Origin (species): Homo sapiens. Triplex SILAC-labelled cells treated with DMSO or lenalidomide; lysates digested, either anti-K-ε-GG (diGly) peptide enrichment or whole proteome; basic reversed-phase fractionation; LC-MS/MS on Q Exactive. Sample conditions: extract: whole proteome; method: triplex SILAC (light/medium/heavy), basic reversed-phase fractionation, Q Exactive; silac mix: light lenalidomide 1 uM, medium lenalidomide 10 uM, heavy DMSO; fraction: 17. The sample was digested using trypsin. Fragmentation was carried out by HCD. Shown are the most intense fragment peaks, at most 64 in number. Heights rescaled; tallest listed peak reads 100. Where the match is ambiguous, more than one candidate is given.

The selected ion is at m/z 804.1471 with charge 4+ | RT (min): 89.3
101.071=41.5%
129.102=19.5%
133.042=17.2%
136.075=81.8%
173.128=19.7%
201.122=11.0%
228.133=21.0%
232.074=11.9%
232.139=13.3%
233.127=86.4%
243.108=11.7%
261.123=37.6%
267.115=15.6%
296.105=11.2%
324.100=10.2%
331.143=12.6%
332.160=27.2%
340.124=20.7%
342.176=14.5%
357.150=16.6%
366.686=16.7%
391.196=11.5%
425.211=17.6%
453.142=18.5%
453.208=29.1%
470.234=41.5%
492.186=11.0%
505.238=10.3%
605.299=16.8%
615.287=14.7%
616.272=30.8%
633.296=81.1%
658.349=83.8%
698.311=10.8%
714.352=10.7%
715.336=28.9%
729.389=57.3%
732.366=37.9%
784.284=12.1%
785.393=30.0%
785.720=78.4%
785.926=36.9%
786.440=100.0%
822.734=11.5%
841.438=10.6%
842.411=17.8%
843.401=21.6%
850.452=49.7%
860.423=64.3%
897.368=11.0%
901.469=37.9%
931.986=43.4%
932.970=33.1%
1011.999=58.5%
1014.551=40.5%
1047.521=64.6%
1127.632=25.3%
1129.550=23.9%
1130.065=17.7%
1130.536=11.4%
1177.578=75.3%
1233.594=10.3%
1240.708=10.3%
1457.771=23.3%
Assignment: QNNLYVQPYAC[+57.0215]YELGC[+57.0215]LLLDKPETVGR
P(correct): 0.99
PTMs: carbamidomethylation on C11 and carbamidomethylation on C16
Molecular formula: C142H221N37O44S2
Precursor mass error: -1.3 ppm
Protein: Tetratricopeptide repeat protein 39C (TTC39C, Q8N584)
Position in protein: 519-545
Taxon: Homo sapiens
Stretches of unproven order: Q1-N2, P8-Y9, G15-L17, P22-V25, G26-R27
Annotated peaks: [(101.071, "a(1)"), (133.042, "imm(C(cam))"), (136.075, "imm(Y)"), (173.128, "internal TV-CO"), (201.122, "internal TV"), (228.133, "internal NL"), (232.074, "internal AC[+57.0215]"), (232.139, "y(2)"), (233.127, "internal PY-CO"), (243.108, "b(2)"), (261.123, "internal PY"), (296.105, "internal C[+57.0215]Y-CO"), (324.100, "internal C[+57.0215]Y"), (331.143, "internal LGC[+57.0215]"), (332.160, "internal PYA"), (340.124, "b(3)-NH3"), (342.176, "internal NNL"), (357.150, "b(3)"), (391.196, "internal NLY"), (453.142, "internal C[+57.0215]YE"), (453.208, "b(4)-NH3"), (470.234, "b(4)"), (492.186, "internal PYAC[+57.0215]"), (505.238, "internal NNLY"), (605.299, "a(5)"), (615.287, "b(5)-H2O"), (616.272, "b(5)-NH3"), (633.296, "b(5)"), (658.349, "y(6)"), (714.352, "b(6)-H2O"), (715.336, "b(6)-NH3"), (729.389, "y(13)^2"), (732.366, "b(6)"), (785.926, "y(14)^2"), (786.440, "y(7)"), (842.411, "b(7)-H2O"), (843.401, "b(7)-NH3"), (850.452, "y(15)^2"), (860.423, "b(7)"), (901.469, "y(8)"), (931.986, "y(16)^2"), (1011.999, "y(17)^2"), (1014.551, "y(9)"), (1047.521, "y(18)^2"), (1127.632, "y(10)"), (1177.578, "y(20)^2"), (1457.771, "y(13)")]